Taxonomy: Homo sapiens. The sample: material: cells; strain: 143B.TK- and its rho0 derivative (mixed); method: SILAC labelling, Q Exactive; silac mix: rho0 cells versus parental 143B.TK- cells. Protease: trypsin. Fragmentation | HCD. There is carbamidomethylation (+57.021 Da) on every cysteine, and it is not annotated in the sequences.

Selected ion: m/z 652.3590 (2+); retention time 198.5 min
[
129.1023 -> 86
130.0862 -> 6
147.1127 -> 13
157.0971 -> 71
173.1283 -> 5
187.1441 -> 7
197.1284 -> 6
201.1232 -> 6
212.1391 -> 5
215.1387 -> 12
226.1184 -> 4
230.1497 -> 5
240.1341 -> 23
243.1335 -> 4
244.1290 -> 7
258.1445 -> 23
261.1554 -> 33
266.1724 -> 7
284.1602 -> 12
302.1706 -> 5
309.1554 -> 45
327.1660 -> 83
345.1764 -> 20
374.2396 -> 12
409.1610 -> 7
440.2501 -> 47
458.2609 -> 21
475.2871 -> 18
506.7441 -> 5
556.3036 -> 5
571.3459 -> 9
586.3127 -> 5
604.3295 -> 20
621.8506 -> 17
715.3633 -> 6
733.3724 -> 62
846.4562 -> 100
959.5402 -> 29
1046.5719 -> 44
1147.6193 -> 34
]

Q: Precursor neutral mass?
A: With 1.00728 as the proton mass, (m/z − 1.00728) × 2 = 1302.703 Da.

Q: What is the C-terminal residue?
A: It is lysine (K).

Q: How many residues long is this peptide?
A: A total of 11 residues.

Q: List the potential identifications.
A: (carb)-LTSLLEETLNK [99%]

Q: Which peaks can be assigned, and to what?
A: 846.4562 -> y(7), 129.1023 -> a(1), 327.1660 -> b(3)-H2O, 157.0971 -> b(1), 733.3724 -> y(6), 440.2501 -> b(4)-H2O, 1046.5719 -> y(9), 1147.6193 -> y(10), 261.1554 -> y(2), 959.5402 -> y(8), 240.1341 -> b(2)-H2O, 258.1445 -> b(2), 458.2609 -> b(4), 604.3295 -> y(5), 345.1764 -> b(3), 475.2871 -> y(4), 147.1127 -> y(1), 374.2396 -> y(3), 284.1602 -> internal-TSL-H2O, 215.1387 -> internal-TL, 571.3459 -> b(5), 187.1441 -> internal-TL-CO, 244.1290 -> y(2)-NH3, 201.1232 -> internal-SL, 197.1284 -> internal-TL-H2O, 130.0862 -> y(1)-NH3, 715.3633 -> y(6)-H2O, 230.1497 -> a(2), 173.1283 -> internal-SL-CO, 302.1706 -> internal-TSL, 243.1335 -> internal-LE

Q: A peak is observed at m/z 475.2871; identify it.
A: m/z 475.2871 is labelled y(4), which refers to the last 4 residues (TLNK), charge 1+.

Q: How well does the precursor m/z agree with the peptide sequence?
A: The expected m/z is 652.3588, making the error +0.3 ppm.